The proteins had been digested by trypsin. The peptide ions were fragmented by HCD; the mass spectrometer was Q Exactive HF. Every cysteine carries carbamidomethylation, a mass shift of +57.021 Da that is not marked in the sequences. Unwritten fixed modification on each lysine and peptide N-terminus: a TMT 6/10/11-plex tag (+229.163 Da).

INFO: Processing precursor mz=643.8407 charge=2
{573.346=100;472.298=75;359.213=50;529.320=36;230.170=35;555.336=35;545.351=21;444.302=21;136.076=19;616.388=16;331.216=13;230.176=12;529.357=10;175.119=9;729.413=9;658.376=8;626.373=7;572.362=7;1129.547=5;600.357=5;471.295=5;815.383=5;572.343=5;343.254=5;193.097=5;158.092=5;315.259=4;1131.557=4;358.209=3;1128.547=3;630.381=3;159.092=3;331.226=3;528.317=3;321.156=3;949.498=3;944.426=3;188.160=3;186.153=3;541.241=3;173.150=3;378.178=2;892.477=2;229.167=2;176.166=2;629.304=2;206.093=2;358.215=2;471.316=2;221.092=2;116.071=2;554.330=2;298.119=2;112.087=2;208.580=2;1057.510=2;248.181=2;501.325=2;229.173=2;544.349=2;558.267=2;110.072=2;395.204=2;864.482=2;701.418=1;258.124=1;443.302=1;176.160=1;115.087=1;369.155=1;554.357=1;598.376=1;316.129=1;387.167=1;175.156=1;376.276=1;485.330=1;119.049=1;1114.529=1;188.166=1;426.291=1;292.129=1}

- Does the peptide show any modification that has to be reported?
  No, none.

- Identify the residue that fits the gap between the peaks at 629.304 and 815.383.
  Observed 186.079, residue mass 186.079, matched to tryptophan (W).

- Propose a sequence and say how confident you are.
  LEWAYGYR (confident, 99%)

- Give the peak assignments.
  112.09 (imm. R-NH3); 136.08 (imm. Y); 158.09 (y1-NH3); 159.09 (imm. W); 175.12 (y1); 230.17 (tag ion); 292.13 (int(AYG)); 315.26 (a1); 321.16 (y2-NH3); 343.25 (b1); 369.16 (int(EWA-H2O)); 378.18 (y3-NH3); 387.17 (int(EWA)); 395.20 (y3); 444.30 (a2); 472.30 (b2); 541.24 (y4-NH3); 558.27 (y4); 629.30 (y5); 630.38 (a3); 658.38 (b3); 701.42 (a4); 729.41 (b4); 815.38 (y6); 864.48 (a5); 892.48 (b5); 944.43 (y7); 949.50 (b6)

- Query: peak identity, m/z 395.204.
  mz=395.204; ion=y3; description=the last 3 residues (GYR), charge 1+